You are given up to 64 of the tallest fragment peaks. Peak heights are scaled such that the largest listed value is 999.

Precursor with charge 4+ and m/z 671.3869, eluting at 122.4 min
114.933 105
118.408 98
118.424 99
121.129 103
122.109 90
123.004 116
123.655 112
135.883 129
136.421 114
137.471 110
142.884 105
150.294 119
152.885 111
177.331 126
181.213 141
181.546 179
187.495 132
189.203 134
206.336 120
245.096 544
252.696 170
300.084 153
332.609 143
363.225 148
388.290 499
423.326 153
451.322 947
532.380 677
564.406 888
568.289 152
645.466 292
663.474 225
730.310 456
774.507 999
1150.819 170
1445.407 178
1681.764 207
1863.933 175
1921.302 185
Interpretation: K(tmtpro)VLEPM(ox)PSTAEISTSGAVLK(tmtpro)
Est. probability: 85%
Also possible: something unlisted, probability 15%
Mods: a TMTpro tag on K1, oxidation on M6 and a TMTpro tag on K20 | Formula: C106[13C]14H206N24[15N]4O37S | Calculated mass: 2681.5170 Da | Mass error: +0.5 ppm | Intensity explained: 48% | Bond coverage: 6 of 19 | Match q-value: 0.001 | Protein match: Contactin-1 (Cntn1, P12960) | Residues: 277-296 | Stretches of unproven order: K1-V2, P5-A17
Fragment assignments: 245.096 int(PM(ox)), 451.322 y(1), 532.380 b(2), 564.406 y(2), 645.466 b(3), 663.474 y(3), 774.507 b(4)

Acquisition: This sample is of Mus musculus origin. Conditions of this sample: strain: Ts65Dn x B6C3F1 offspring; material: cerebral cortex synaptic fraction; extract: Triton-insoluble synaptic fraction. Peptides were generated by digestion with trypsin. MS instrument: Orbitrap Fusion.